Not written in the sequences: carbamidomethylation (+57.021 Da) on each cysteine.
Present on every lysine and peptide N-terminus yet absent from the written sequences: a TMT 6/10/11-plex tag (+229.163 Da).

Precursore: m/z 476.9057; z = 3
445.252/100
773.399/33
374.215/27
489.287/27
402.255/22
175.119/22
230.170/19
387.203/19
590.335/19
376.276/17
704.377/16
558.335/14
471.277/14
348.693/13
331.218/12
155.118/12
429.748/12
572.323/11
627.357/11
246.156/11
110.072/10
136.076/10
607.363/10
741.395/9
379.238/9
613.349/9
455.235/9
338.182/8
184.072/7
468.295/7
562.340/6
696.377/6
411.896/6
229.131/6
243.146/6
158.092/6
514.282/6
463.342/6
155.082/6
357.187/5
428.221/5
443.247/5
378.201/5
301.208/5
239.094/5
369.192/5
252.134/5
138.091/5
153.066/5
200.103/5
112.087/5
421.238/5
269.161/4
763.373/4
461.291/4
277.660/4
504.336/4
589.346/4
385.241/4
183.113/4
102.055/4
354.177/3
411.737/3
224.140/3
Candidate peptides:
  TASTNS(ph)IAQAR (0.99)
Chemical formula: C52[13C]4H99N17[15N]O23P
Theoretical neutral mass: 1427.6973 Da
Precursor mass error: -1.4 ppm
Explained intensity: 60%
Backbone bonds with an ion: 10 of 10
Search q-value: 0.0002
Taxon: Mus musculus
Measured neutral mass: 1427.695 Da
Order not shown by the fragments: none
Ion assignments:
445.252/100 [y4]
773.399/33 [b6-H3PO4]
374.215/27 [y3]
489.287/27 [b3]
402.255/22 [b2]
175.119/22 [y1]
230.170/19 [whole tag]
387.203/19 [?]
590.335/19 [b4]
376.276/17 [?]
704.377/16 [b5]
558.335/14 [y5]
471.277/14 [b3-H2O]
348.693/13 [?]
331.218/12 [b1]
155.118/12 [?]
429.748/12 [?]
572.323/11 [b4-H2O]
627.357/11 [y6-H3PO4]
246.156/11 [y2]
110.072/10 [?]
136.076/10 [?]
607.363/10 [?]
741.395/9 [y7-H3PO4]
379.238/9 [?]
613.349/9 [?]
455.235/9 [?]
338.182/8 [?]
184.072/7 [?]
468.295/7 [?]
562.340/6 [a4]
696.377/6 [?]
411.896/6 [?]
229.131/6 [y2-NH3]
243.146/6 [?]
158.092/6 [y1-NH3]
514.282/6 [?]
463.342/6 [?]
155.082/6 [?]
357.187/5 [y3-NH3]
428.221/5 [y4-NH3]
443.247/5 [?]
378.201/5 [?]
301.208/5 [?]
239.094/5 [?]
369.192/5 [?]
252.134/5 [?]
138.091/5 [?]
153.066/5 [?]
200.103/5 [internal-AQ]
112.087/5 [immonium R-NH3]
421.238/5 [?]
269.161/4 [?]
763.373/4 [?]
461.291/4 [a3]
277.660/4 [?]
504.336/4 [?]
589.346/4 [?]
385.241/4 [?]
183.113/4 [?]
102.055/4 [?]
354.177/3 [?]
411.737/3 [?]
224.140/3 [?]

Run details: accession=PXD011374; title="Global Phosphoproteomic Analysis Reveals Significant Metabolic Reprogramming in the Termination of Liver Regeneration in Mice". Sample: Mus musculus. The study maps protein phosphorylation in mouse liver at day 5 after partial hepatectomy, the termination phase of liver regeneration. It compares this with control liver. Samples were TMT-labelled and pooled, fractionated by high-pH reverse-phase chromatography, and phosphopeptides were enriched before LC-MS/MS. Sample details: material: liver; extract: phosphopeptides (IMAC enrichment). Proteins were subjected to digestion with trypsin. Instrument = Q Exactive Plus; fragmentation = HCD.